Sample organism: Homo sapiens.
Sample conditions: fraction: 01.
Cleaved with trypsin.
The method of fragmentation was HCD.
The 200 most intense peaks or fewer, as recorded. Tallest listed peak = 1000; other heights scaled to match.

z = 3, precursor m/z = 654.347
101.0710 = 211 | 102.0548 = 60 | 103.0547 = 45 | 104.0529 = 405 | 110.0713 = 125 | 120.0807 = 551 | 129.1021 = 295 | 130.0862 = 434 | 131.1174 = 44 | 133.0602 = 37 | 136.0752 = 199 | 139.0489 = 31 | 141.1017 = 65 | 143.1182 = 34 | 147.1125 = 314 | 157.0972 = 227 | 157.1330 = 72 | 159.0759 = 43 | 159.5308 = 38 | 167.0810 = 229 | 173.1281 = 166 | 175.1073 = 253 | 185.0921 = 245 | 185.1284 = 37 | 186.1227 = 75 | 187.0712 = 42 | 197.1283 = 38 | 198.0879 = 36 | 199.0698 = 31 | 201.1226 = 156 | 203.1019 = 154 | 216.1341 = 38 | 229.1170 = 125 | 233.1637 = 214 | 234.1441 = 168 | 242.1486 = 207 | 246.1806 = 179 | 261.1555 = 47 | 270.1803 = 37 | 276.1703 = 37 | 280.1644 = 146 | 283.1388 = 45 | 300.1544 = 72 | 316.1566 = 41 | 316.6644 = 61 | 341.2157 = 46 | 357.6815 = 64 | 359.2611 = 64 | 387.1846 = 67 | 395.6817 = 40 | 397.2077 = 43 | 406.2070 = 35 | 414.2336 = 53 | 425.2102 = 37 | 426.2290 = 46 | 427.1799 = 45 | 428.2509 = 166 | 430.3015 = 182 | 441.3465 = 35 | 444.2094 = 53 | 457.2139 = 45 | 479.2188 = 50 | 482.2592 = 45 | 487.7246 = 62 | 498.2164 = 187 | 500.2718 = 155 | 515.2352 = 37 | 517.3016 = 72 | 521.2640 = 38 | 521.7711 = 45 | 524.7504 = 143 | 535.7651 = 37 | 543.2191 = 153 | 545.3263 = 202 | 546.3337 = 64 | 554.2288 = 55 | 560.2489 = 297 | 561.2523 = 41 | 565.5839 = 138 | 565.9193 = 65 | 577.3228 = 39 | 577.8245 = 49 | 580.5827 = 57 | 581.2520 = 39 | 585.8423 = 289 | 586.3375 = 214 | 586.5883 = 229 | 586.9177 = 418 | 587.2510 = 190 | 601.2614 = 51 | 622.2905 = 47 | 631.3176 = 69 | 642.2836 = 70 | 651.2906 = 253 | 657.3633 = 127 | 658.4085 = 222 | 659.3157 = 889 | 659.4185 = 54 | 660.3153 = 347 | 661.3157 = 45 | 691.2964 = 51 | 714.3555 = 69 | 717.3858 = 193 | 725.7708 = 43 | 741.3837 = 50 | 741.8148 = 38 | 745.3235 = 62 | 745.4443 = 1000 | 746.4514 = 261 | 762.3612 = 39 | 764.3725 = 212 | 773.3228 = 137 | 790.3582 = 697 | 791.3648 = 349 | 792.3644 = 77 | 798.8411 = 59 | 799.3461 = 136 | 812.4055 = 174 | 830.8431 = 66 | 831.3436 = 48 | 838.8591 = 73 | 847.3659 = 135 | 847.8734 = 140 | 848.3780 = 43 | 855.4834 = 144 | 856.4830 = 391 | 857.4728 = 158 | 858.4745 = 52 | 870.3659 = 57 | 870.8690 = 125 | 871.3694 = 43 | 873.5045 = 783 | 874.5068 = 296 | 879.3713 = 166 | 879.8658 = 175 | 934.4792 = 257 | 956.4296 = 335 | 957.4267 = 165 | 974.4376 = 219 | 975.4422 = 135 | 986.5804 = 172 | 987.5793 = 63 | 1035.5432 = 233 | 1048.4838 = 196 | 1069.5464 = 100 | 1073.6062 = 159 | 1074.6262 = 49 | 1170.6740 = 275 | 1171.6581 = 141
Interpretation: (ac)-M(ox)NKEVMPSIQSLDALVK (prob. 80%); (ac)-MNKEVM(ox)PSIQSLDALVK (prob. 5%)
From protein: Gastrokine-1 (GKN1, Q9NS71) | Residues: 86-102 | Measured neutral mass: 1960.019 Da
Interpreted peaks (best match):
- y7, 745.4443
- y8, 873.5045
- y1-NH3, 130.0862
- imm. M, 104.0529
- y8-NH3, 856.4830
- y1, 147.1125
- y8 isotope, 874.5068
- y1-H2O, 129.1021
- y11 2+, 585.8423
- y11, 1170.6740
- y7 isotope, 746.4514
- y6, 658.4085
- imm. Q, 101.0710
- y5, 545.3263
- y4, 430.3015
- y2, 246.1806
- y9, 986.5804
- y8-H2O 2+, 428.2509
- y10, 1073.6062
- b4-H2O, 543.2191
- y8-H2O, 855.4834
- b6-H2O, 773.3228
- LDA internal, 300.1544
- b5-H2O, 642.2836
- SLDA internal, 387.1846
- y3, 359.2611
- y5 isotope, 546.3337
- y9 isotope, 987.5793
- imm. E, 102.0548
- b7-H2O, 870.3659
- QSLD internal, 444.2094
- b8-H2O 2+, 479.2188
- y11-NH3 2+ isotope, 577.8245
- EVMP internal, 457.2139
- b7-H2O isotope, 871.3694
- y11-NH3 2+, 577.3228